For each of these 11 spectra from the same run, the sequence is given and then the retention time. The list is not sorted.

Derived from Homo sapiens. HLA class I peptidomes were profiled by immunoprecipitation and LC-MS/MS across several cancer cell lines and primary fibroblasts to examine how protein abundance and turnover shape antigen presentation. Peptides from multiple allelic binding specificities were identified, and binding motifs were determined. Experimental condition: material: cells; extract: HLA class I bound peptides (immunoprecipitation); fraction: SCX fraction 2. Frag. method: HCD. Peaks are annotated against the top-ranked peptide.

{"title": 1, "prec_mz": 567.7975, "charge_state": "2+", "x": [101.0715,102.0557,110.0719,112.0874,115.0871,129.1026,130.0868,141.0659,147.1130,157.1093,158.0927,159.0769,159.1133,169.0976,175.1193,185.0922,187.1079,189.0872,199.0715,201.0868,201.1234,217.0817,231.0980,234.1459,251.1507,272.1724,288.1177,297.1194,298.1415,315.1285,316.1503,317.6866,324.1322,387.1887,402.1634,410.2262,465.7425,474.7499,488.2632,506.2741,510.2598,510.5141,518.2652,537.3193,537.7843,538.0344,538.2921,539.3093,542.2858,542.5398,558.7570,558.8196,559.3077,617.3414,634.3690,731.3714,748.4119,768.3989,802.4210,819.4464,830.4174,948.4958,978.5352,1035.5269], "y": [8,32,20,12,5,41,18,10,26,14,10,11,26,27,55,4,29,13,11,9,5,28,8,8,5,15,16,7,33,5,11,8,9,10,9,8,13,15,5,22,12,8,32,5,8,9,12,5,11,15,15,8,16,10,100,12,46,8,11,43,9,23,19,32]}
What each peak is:
E immonium 102.0557
R-NH3 immonium 112.0874
y1-H2O+ 129.1026
y1-NH3+ 130.0868
y1+ 147.1130
a2+ 159.1133
b2-H2O+ 169.0976
int. PS 185.0922
b2+ 187.1079
int. SE-CO 189.0872
int. SE-H2O 199.0715
int. EA 201.0868
int. SE 217.0817
int. SEA 288.1177
int. EAN-H2O 297.1194
b3-H2O+ 298.1415
int. EAN 315.1285
b3+ 316.1503
y5++ 317.6866
b4+ 387.1887
int. SEAN 402.1634
y7++ 410.2262
y8-H2O++ 465.7425
y8++ 474.7499
int. PSFR 488.2632
y9++ 518.2652
y4+ 537.3193
y5-NH3+ 617.3414
y5+ 634.3690
y6+ 748.4119
y7-NH3+ 802.4210
y7+ 819.4464
y8+ 948.4958
y9+ 1035.5269
Peptide call: VSEANPSFRK
Posterior probability: 0.99
Alternative assignments: none
Retention time: 35.5 min

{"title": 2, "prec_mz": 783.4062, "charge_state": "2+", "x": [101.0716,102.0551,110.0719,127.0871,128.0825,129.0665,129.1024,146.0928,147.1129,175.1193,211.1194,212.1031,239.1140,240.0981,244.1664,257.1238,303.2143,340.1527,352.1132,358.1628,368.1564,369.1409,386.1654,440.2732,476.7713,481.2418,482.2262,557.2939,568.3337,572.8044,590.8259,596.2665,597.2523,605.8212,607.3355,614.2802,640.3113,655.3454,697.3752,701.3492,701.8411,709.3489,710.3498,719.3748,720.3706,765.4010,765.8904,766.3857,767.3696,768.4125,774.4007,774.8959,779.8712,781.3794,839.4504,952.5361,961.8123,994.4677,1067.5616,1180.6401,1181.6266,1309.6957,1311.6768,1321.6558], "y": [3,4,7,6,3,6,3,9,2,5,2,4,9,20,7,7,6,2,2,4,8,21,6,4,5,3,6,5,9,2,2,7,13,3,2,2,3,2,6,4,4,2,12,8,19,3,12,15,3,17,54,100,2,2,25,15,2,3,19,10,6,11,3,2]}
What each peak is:
a1+ 101.0716
E immonium 102.0551
H immonium 110.0719
y1-H2O+ 129.1024
y1+ 147.1129
b2-H2O+ 239.1140
b2-NH3+ 240.0981
b2+ 257.1238
y2+ 303.2143
int. ELD-H2O 340.1527
int. ELD 358.1628
b3-H2O+ 368.1564
b3-NH3+ 369.1409
b3+ 386.1654
y3+ 440.2732
y8++ 476.7713
b4-H2O+ 481.2418
b4-NH3+ 482.2262
y4+ 568.3337
y10++ 590.8259
b5-H2O+ 596.2665
b5-NH3+ 597.2523
b5+ 614.2802
y11++ 655.3454
y5+ 697.3752
b12-H2O++ 701.3492
b12-NH3++ 701.8411
b6-H2O+ 709.3489
b12++ 710.3498
y12++ 719.3748
y6+ 768.4125
prec-H2O++ 774.4007
prec-NH3++ 774.8959
b7-NH3+ 781.3794
y7+ 839.4504
y8+ 952.5361
y9+ 1067.5616
y10+ 1180.6401
y11+ 1309.6957
Peptide call: QQELDLAAEQHRK
Posterior probability: 0.99
Alternative assignments: none
Retention time: 49.9 min

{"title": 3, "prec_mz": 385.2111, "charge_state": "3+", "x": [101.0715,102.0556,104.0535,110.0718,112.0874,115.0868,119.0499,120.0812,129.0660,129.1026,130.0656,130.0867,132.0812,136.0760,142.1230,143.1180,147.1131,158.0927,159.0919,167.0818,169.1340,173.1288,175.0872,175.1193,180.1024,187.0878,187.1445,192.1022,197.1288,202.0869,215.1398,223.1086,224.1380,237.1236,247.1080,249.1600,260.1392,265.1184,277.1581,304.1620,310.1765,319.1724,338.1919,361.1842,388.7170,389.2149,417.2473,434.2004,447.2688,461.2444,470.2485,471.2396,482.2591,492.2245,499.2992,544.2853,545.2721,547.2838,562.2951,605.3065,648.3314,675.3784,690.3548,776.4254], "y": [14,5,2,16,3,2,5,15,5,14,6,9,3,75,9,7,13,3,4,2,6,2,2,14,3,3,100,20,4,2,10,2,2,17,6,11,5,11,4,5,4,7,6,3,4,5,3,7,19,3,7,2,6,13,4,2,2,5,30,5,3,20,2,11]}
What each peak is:
R-NH3 immonium 112.0874
y1-H2O+ 129.1026
y1-NH3+ 130.0867
Y immonium 136.0760
y1+ 147.1131
a2+ 187.1445
b2-H2O+ 197.1288
b2+ 215.1398
y4++ 224.1380
int. YT-CO 237.1236
int. YT-H2O 247.1080
int. YT 265.1184
y6++ 338.1919
y7++ 388.7170
y4+ 447.2688
b4-H2O+ 461.2444
y8++ 470.2485
y5-H2O+ 544.2853
y5-NH3+ 545.2721
y5+ 562.2951
y6+ 675.3784
y7+ 776.4254
Peptide call: TIYTIDGSRK
Posterior probability: 0.99
Alternative assignments: none
Retention time: 55.4 min

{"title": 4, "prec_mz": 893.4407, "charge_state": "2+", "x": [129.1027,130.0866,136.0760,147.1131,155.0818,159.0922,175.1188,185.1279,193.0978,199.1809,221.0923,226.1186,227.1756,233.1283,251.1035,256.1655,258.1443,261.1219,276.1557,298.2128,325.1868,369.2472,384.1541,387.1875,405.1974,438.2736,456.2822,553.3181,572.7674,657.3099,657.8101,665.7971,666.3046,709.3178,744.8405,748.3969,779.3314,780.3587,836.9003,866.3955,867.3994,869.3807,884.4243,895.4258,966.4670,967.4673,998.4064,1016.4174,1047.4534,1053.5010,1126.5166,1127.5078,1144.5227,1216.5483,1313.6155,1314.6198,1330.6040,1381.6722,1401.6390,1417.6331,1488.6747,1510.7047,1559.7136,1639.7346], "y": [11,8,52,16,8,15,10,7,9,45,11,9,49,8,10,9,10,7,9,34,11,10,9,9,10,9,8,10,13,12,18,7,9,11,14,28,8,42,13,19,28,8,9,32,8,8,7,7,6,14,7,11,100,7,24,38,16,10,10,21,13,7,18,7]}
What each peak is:
y1-H2O+ 129.1027
y1-NH3+ 130.0866
y1+ 147.1131
W immonium 159.0922
int. LA 185.1279
a2+ 199.1809
int. PQ 226.1186
b2+ 227.1756
int. LAA 256.1655
y2-H2O+ 258.1443
y2+ 276.1557
b3+ 298.2128
b4+ 369.2472
y3-H2O+ 387.1875
y3+ 405.1974
b5-H2O+ 438.2736
b5+ 456.2822
y9++ 572.7674
y11++ 709.3178
y12++ 744.8405
y13++ 780.3587
y14++ 836.9003
y9-H2O+ 1126.5166
y9-NH3+ 1127.5078
y9+ 1144.5227
y10+ 1330.6040
y11+ 1417.6331
y12+ 1488.6747
y13+ 1559.7136
Peptide call: ILAASWPQNREDEEK
Posterior probability: 0.99
Alternative assignments: none
Retention time: 93.7 min

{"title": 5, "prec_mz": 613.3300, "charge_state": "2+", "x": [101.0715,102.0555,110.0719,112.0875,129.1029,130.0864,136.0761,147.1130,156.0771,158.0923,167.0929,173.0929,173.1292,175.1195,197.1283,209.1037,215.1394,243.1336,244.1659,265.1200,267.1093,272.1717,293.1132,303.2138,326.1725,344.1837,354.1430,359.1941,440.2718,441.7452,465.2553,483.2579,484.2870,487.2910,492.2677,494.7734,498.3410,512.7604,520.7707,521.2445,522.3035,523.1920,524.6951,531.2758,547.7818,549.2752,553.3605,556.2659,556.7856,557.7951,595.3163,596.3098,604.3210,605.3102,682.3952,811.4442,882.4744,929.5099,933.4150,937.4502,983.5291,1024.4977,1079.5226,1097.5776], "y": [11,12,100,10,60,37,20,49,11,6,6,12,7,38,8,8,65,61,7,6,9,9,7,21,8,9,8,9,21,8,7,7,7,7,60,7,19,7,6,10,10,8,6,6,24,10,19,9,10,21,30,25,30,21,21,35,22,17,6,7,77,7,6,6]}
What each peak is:
E immonium 102.0555
H immonium 110.0719
R-NH3 immonium 112.0875
y1-H2O+ 129.1029
y1-NH3+ 130.0864
y1+ 147.1130
int. TA 173.0929
a2+ 215.1394
b2+ 243.1336
y2+ 303.2138
b3-H2O+ 326.1725
b3+ 344.1837
y3+ 440.2718
y7++ 441.7452
y8-H2O++ 483.2579
y8++ 492.2677
b9-H2O++ 531.2758
y9-H2O++ 547.7818
y4+ 553.3605
y9++ 556.7856
prec-H2O++ 604.3210
y5+ 682.3952
y6+ 811.4442
y7+ 882.4744
y8+ 983.5291
Peptide call: LETAEEIHRK
Posterior probability: 0.99
Alternative assignments: none
Retention time: 28.5 min

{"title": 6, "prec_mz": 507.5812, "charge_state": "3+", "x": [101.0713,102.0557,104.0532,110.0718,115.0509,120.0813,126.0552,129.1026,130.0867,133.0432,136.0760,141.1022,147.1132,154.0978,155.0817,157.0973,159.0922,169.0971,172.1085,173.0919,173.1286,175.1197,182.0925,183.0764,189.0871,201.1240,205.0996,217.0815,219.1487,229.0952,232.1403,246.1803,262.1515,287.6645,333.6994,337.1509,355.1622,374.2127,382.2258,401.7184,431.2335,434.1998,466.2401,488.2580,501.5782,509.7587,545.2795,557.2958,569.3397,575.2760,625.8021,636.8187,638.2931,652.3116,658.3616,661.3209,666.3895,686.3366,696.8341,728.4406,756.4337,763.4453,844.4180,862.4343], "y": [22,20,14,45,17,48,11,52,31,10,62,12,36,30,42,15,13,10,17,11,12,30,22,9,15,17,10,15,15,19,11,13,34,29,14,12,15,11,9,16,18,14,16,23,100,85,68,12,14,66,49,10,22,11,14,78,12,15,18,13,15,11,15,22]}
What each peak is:
a1+ 101.0713
E immonium 102.0557
M immonium 104.0532
int. AT-H2O 155.0817
W immonium 159.0922
a2+ 172.1085
int. AT 173.0919
y1+ 175.1197
b2-H2O+ 182.0925
b2-NH3+ 183.0764
int. SE-CO 189.0871
int. SE 217.0815
y2+ 232.1403
y4++ 287.6645
b4-NH3+ 355.1622
y6++ 401.7184
y7++ 466.2401
prec-H2O+++ 501.5782
y8++ 509.7587
y4-NH3+ 557.2958
y9++ 575.2760
y10++ 625.8021
y11-H2O++ 652.3116
y11++ 661.3209
y5-NH3+ 686.3366
y12++ 696.8341
Peptide call: QAATMSEVEWRGR
Posterior probability: 0.99
Alternative assignments: none
Retention time: 83.7 min

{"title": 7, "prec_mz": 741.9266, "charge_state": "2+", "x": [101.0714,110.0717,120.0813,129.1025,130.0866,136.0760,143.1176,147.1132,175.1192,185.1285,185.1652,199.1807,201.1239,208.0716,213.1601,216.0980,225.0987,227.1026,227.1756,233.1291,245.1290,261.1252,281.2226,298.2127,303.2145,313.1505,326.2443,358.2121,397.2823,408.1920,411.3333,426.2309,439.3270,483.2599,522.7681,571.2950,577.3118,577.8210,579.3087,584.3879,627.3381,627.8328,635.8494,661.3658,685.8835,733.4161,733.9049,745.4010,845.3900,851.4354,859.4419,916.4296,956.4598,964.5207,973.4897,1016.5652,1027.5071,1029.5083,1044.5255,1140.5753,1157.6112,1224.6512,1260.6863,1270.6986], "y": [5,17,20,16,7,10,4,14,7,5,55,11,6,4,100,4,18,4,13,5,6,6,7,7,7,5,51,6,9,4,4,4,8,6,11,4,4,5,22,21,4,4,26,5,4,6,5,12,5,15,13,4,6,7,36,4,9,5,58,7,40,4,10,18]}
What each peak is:
y1-H2O+ 129.1025
y1-NH3+ 130.0866
y1+ 147.1132
int. LA 185.1285
a2+ 185.1652
int. IL-CO 199.1807
b2+ 213.1601
int. IL 227.1756
int. ILA 298.2127
y2+ 303.2145
b3+ 326.2443
int. VILA 397.2823
a4+ 411.3333
b4+ 439.3270
y9++ 522.7681
y10++ 579.3087
y5+ 584.3879
y11-NH3++ 627.3381
y11++ 635.8494
prec-NH3++ 733.4161
y7+ 859.4419
y8-NH3+ 956.4598
y8+ 973.4897
y9-NH3+ 1027.5071
y9+ 1044.5255
y10-NH3+ 1140.5753
y10+ 1157.6112
y11+ 1270.6986
Peptide call: LVILANN[+0.9840]C[+57.0215]PALRK
Posterior probability: 0.98
Alternative assignments: none
Retention time: 123.4 min

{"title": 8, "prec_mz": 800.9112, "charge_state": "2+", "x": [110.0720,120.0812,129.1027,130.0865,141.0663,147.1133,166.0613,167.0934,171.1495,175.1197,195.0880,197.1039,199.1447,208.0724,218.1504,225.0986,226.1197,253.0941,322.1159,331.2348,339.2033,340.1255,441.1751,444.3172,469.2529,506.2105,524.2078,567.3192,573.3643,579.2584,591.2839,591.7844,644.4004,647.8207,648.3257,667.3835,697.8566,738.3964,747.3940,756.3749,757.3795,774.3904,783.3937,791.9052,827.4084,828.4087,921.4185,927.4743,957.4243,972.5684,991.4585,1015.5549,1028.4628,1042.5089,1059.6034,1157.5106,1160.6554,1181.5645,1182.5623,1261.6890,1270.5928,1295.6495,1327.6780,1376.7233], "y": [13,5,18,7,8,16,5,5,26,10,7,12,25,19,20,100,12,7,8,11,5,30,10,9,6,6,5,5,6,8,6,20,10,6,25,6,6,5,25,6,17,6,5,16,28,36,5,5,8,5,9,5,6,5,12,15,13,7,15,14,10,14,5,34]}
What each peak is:
H immonium 110.0720
y1-H2O+ 129.1027
y1-NH3+ 130.0865
y1+ 147.1133
a2+ 197.1039
y2+ 218.1504
b2+ 225.0986
int. HD 253.0941
b3-H2O+ 322.1159
y3+ 331.2348
b3+ 340.1255
b4+ 441.1751
y4+ 444.3172
b5-H2O+ 524.2078
y5+ 573.3643
b11++ 579.2584
y6+ 644.4004
prec-H2O++ 791.9052
b9+ 957.4243
y9+ 972.5684
b10+ 1028.4628
y10+ 1059.6034
b11+ 1157.5106
y11+ 1160.6554
y12+ 1261.6890
b12+ 1270.5928
y13+ 1376.7233
Peptide call: SHDTTSNTLAQ[+0.9840]LLAK
Posterior probability: 0.99
Alternative assignments: none
Retention time: 144.7 min

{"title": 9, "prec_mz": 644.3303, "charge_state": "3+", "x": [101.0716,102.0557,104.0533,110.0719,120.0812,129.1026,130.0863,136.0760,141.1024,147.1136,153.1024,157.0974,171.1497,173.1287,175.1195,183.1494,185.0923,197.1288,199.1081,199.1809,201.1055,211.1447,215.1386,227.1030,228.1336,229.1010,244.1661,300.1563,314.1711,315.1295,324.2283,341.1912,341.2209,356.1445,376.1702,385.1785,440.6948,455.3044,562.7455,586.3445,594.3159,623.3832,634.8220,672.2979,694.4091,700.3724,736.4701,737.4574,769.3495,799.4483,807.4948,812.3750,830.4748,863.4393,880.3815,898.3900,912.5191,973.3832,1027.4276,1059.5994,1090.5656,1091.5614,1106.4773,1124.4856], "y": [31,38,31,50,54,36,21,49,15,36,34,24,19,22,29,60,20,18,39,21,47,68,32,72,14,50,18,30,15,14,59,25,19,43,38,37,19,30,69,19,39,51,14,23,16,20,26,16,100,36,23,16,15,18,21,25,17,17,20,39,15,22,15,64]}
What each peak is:
E immonium 102.0557
H immonium 110.0719
y1-H2O+ 129.1026
y1-NH3+ 130.0863
y1+ 147.1136
int. PS-CO 157.0974
a2+ 183.1494
int. PS 185.0923
int. PE-CO 199.1081
b2+ 211.1447
int. PE 227.1030
int. IGE 300.1563
int. ELA 314.1711
b3+ 324.2283
y3+ 341.1912
int. PEE 356.1445
y7-H2O++ 376.1702
y7++ 385.1785
y8-H2O++ 440.6948
y10++ 562.7455
b6+ 623.3832
y6+ 672.2979
b7+ 736.4701
y7+ 769.3495
b8+ 807.4948
y8-H2O+ 880.3815
y8+ 898.3900
y9+ 1027.4276
y10-H2O+ 1106.4773
y10+ 1124.4856
Peptide call: PLLIGELAPEEPSQ[+0.9840]DHGK
Posterior probability: 0.99
Alternative assignments: none
Retention time: 153.2 min

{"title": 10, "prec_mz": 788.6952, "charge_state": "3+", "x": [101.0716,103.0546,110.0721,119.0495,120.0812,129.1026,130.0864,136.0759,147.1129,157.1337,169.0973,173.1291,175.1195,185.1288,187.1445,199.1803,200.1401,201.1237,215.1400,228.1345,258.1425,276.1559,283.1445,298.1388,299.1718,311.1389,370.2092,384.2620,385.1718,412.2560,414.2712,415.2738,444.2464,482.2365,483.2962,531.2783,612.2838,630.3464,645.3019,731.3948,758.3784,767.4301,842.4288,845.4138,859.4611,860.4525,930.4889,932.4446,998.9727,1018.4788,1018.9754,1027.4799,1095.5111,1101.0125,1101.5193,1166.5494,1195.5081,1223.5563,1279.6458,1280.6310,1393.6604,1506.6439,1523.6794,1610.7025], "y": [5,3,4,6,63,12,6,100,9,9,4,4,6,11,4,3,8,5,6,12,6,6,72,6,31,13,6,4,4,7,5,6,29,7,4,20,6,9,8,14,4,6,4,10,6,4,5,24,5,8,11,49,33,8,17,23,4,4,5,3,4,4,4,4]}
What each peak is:
F immonium 120.0812
y1-H2O+ 129.1026
y1-NH3+ 130.0864
Y immonium 136.0759
y1+ 147.1129
int. PA 169.0973
int. LS-CO 173.1291
int. LS 201.1237
y2-H2O+ 258.1425
y2+ 276.1559
a2+ 283.1445
int. PAE 298.1388
b2+ 311.1389
int. SPAE 385.1718
y4+ 444.2464
y5+ 531.2783
y6+ 630.3464
y7+ 731.3948
y8-H2O+ 842.4288
y18++ 998.9727
y19-H2O++ 1018.4788
y19-NH3++ 1018.9754
y19++ 1027.4799
y20++ 1101.0125
y20++ iso1 1101.5193
Peptide call: YFGGTEDRLSC[+57.0215]FAQ[+0.9840]TVSPAEK
Posterior probability: 0.99
Alternative assignments: none
Retention time: 164.5 min

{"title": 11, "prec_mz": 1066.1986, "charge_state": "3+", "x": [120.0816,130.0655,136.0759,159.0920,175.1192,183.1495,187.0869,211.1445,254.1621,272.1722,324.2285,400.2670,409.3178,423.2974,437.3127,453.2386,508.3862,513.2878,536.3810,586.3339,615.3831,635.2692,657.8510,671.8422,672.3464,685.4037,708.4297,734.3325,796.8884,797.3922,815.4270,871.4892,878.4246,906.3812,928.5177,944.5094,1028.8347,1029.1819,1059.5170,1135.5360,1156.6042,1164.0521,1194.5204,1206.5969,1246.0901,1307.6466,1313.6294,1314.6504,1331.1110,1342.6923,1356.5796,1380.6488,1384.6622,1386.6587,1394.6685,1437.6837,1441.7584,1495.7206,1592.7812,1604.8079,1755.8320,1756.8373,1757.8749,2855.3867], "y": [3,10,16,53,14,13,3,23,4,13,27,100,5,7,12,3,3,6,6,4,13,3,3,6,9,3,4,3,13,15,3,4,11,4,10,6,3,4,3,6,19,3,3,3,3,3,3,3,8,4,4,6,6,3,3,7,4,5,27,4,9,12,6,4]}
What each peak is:
F immonium 120.0816
Y immonium 136.0759
W immonium 159.0920
a2+ 183.1495
b2+ 211.1445
int. PR 254.1621
b3+ 324.2285
y3+ 400.2670
a4+ 409.3178
int. PIIV 423.2974
b4+ 437.3127
a5+ 508.3862
b5+ 536.3810
y5+ 586.3339
y6+ 685.4037
b7+ 708.4297
y14++ 796.8884
y14++ iso1 797.3922
b8+ 871.4892
y15++ 878.4246
b9+ 928.5177
y8+ 944.5094
y9+ 1059.5170
b11+ 1156.6042
y10+ 1206.5969
y11+ 1307.6466
y23++ 1331.1110
b12+ 1342.6923
y24++ 1380.6488
y12+ 1394.6685
b13+ 1441.7584
y13+ 1495.7206
y14+ 1592.7812
b14+ 1604.8079
y15+ 1755.8320
y15+ iso1 1756.8373
y25-H2O+ 2855.3867
Peptide call: IPIIVGDYGPMWVYPTSTFDC[+57.0215]VVADPRK
Posterior probability: 0.95
Alternative assignments: none
Retention time: 237.8 min